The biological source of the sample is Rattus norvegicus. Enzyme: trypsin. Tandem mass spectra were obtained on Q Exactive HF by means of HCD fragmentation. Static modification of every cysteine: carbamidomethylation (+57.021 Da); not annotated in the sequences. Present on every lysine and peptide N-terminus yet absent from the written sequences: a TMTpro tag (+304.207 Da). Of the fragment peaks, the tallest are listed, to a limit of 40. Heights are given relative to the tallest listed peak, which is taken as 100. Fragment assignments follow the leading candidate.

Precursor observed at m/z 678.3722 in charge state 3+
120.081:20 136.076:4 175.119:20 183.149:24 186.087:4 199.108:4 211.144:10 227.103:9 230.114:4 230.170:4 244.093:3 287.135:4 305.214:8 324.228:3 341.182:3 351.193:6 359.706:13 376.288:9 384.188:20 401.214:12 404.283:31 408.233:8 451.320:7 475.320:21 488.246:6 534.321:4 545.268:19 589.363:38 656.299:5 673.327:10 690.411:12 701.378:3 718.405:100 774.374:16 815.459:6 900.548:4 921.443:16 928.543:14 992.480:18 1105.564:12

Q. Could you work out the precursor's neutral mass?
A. 2032.095 Da, from (m/z − 1.00728) × 3.

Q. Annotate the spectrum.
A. 175.119 -> y1; 401.214 -> y3; 488.246 -> y4; 545.268 -> y5; 673.327 -> y6; 774.374 -> y7; 921.443 -> y8; 992.480 -> y9; 1105.564 -> y10; 404.283 -> b1; 475.320 -> b2; 589.363 -> b3; 718.405 -> b4; 815.459 -> b5; 928.543 -> b6; 287.135 -> y2-NH3; 384.188 -> y3-NH3; 656.299 -> y6-NH3; 701.378 -> b4-NH3; 376.288 -> a1; 690.411 -> a4; 900.548 -> a6; 183.149 -> int PI-CO; 186.087 -> int AN; 199.108 -> int EP-CO; 211.144 -> int PI; 227.103 -> int EP; 230.114 -> int TQ; 244.093 -> int NE; 324.228 -> int PIL; 120.081 -> imm(F); 305.214 -> whole tag

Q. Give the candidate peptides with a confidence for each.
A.
#1 VANEPILAFTQGSPER - firm

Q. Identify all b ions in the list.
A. b1, b2, b3, b4, b5 and b6.

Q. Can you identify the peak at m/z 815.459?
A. At m/z 815.459: b5, corresponding to the first 5 residues (VANEP), charge 1+.

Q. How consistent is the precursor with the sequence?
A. Theoretical m/z = 678.3711, thus error = +1.7 ppm.